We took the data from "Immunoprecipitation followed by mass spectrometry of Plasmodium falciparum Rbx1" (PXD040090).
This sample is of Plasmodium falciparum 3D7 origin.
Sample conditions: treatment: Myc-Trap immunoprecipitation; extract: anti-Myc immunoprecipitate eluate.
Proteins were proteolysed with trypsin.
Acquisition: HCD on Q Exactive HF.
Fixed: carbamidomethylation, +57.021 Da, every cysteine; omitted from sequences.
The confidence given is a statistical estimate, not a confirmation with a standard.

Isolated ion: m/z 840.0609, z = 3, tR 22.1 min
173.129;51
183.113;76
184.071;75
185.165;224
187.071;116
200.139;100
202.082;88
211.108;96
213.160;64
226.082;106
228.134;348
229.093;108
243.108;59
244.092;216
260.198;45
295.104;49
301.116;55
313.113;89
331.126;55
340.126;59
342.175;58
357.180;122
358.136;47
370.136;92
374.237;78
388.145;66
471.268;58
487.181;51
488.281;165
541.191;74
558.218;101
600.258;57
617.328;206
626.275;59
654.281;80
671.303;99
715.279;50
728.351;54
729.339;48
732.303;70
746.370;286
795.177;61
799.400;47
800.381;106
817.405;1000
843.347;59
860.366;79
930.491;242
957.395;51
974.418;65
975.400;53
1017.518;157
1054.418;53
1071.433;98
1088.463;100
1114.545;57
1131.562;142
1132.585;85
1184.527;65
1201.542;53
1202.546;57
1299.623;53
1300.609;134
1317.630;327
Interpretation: INESSSNQNNIGENSIAEENNIK (almost certain, 99%)
Elemental formula: C100H164N32O44; Mass error: +1.2 ppm; Explained intensity: 82%; Backbone bonds with an ion: 16 of 22; Protein: Heat shock protein 90, putative (PF3D7_1443900, Q8IL32); Location: 855-877; Taxon: Plasmodium falciparum; Precursor neutral mass: 2517.161 Da; Order not shown by the fragments: I1-N2, S4-N7, G12-E13, I22-K23
Ions assigned:
173.129;51 ?
183.113;76 ?
184.071;75 internal SN-18
185.165;224 ?
187.071;116 internal GE
200.139;100 a(2)
202.082;88 internal SN
211.108;96 b(2)-17
213.160;64 ?
226.082;106 internal NE-18
228.134;348 b(2)
229.093;108 internal NN
243.108;59 internal NQ
244.092;216 internal NE
260.198;45 y(2)
295.104;49 ?
301.116;55 internal GEN
313.113;89 internal NES-18
331.126;55 internal NES
340.126;59 internal ENN-18
342.175;58 internal NNI
357.180;122 b(3)
358.136;47 internal ENN
370.136;92 ?
374.237;78 y(3)
388.145;66 internal GENS
471.268;58 ?
487.181;51 internal EENN
488.281;165 y(4)
541.191;74 ?
558.218;101 ?
600.258;57 b(6)-18
617.328;206 y(5)
626.275;59 ?
654.281;80 ?
671.303;99 ?
715.279;50 b(7)-17
728.351;54 y(6)-18
729.339;48 y(6)-17
732.303;70 b(7)
746.370;286 y(6)
795.177;61 ?
799.400;47 y(7)-18
800.381;106 y(7)-17
817.405;1000 y(7)
843.347;59 b(8)-17
860.366;79 b(8)
930.491;242 y(8)
957.395;51 b(9)-17
974.418;65 b(9)
975.400;53 ?
1017.518;157 y(9)
1054.418;53 ?
1071.433;98 b(10)-17
1088.463;100 b(10)
1114.545;57 y(10)-17
1131.562;142 y(10)
1132.585;85 ?
1184.527;65 b(11)-17
1201.542;53 b(11)
1202.546;57 b(11) isotope
1299.623;53 y(12)-18
1300.609;134 y(12)-17
1317.630;327 y(12)